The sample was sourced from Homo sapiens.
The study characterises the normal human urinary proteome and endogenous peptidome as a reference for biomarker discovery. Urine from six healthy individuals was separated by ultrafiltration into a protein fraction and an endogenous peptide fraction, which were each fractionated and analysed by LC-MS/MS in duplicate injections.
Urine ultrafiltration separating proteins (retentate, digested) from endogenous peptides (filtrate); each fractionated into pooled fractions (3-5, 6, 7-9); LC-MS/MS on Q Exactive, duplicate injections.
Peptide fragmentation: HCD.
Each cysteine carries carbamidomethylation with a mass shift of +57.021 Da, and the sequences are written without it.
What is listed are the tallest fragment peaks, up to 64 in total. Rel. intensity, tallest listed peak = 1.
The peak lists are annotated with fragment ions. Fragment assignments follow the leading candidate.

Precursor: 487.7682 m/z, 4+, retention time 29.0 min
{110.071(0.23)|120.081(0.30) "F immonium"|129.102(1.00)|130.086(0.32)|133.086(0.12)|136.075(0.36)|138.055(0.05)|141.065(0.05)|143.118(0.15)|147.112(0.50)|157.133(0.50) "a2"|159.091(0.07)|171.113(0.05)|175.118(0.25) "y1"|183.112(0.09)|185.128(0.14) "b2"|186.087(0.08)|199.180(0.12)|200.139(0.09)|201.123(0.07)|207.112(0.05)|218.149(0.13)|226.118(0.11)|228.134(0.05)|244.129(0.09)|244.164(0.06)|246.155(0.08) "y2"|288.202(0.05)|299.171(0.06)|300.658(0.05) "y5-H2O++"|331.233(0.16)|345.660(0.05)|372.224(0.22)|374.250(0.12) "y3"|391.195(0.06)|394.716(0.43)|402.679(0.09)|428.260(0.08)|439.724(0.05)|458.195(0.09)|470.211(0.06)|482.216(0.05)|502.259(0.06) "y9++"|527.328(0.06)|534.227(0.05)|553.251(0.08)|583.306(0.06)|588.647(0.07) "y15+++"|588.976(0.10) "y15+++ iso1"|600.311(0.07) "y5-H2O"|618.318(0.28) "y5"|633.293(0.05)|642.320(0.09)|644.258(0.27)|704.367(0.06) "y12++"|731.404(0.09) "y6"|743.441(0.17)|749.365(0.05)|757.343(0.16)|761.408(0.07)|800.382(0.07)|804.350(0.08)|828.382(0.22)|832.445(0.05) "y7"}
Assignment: ALDKLKEFGNTLEDKAR
Match confidence: secure, 99%
Other possibilities: none found
Elemental formula: C85H142N24O28 | Error: +0.6 ppm | Share of listed intensity explained: 25% | Bonds covered: 9 of 16 | Species: Homo sapiens | Observed mass: 1947.044 Da | Order taken from the database: A1-L2, D3-L5, K6-F8, G9-N10, E13-D14